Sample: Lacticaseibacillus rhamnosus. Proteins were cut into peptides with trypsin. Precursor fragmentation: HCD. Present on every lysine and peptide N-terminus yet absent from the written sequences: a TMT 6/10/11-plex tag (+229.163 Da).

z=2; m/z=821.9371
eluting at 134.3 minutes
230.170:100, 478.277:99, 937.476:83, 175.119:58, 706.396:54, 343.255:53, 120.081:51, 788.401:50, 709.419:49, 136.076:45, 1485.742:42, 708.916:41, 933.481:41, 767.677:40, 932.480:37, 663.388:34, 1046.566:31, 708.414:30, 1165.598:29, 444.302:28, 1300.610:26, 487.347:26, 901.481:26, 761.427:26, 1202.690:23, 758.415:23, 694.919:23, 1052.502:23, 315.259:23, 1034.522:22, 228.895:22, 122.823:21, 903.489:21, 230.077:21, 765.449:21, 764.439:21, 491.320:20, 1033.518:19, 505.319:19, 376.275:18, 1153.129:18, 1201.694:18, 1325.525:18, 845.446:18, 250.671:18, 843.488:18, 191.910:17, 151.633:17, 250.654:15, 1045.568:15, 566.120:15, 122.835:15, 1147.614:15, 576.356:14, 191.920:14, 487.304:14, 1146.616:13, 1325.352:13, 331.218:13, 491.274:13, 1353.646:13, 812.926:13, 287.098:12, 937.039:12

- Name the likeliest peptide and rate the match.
  ITFDGSSIDGFVR (confidence 0.99)

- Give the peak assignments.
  [(120.081, "immonium F"), (175.119, "y1"), (230.170, "whole tag"), (315.259, "a1"), (343.255, "b1"), (444.302, "b2"), (478.277, "y4"), (706.396, "b4"), (812.926, "precursor-18(2+)"), (937.476, "b7"), (1052.502, "y10"), (1165.598, "b9"), (1300.610, "y12")]

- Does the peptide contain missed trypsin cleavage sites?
  No site was missed.

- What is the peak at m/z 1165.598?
  Identity of m/z 1165.598: b9 - the first 9 residues (ITFDGSSID), charge 1+.

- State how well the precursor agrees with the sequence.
  Calculated m/z: 821.9355; error: +1.9 ppm.

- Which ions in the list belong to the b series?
  b1, b2, b4, b7 and b9.